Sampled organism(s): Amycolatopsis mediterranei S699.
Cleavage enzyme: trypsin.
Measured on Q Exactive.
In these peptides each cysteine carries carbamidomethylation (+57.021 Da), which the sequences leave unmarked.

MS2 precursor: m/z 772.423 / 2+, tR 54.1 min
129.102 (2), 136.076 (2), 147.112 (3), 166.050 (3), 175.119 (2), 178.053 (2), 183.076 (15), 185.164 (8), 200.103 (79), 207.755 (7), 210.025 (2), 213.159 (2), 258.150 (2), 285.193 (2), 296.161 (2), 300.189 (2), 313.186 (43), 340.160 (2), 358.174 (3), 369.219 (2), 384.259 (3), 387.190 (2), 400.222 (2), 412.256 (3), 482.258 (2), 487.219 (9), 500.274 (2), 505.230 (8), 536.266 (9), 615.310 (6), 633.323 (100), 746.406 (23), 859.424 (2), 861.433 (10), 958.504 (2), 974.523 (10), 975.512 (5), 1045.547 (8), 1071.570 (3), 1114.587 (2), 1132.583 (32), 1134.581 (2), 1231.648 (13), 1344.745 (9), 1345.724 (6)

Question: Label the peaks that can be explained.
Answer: 147.112 y1 +K | 536.266 y4 +PYE | 633.323 y5 +P | 746.406 y6 +L | 861.433 y7 +D | 974.523 y8 +L | 1045.547 y9 +A | 1132.583 y10 +S | 1231.648 y11 +V | 1344.745 y12 +L | 200.103 b2 +AQ | 313.186 b3 +L | 412.256 b4 +V | 129.102 y1-H2O | 615.310 y5-H2O | 1114.587 y10-H2O | 183.076 b2-NH3 | 296.161 b3-NH3 | 482.258 b5-NH3 | 285.193 a3 | 384.259 a4 | 185.164 int. LV-CO | 213.159 int. LV | 300.189 int. LVS | 358.174 int. PPY | 387.190 int. SALD | 487.219 int. PPYE | 136.076 Imm-Y

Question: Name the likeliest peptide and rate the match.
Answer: AQLVSALDLPPYEK
ID confidence: high
Competing matches: n/a

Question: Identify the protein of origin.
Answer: Oxppcycle protein (RAM_14255, A0A9R0U838), residues 185 to 198.

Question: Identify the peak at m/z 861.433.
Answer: You are looking at y7 at m/z 861.433, which corresponds to the last 7 residues (DLPPYEK), charge 1+.

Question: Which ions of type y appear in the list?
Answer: y1, y4, y5, y6, y7, y8, y9, y10, y11 and y12.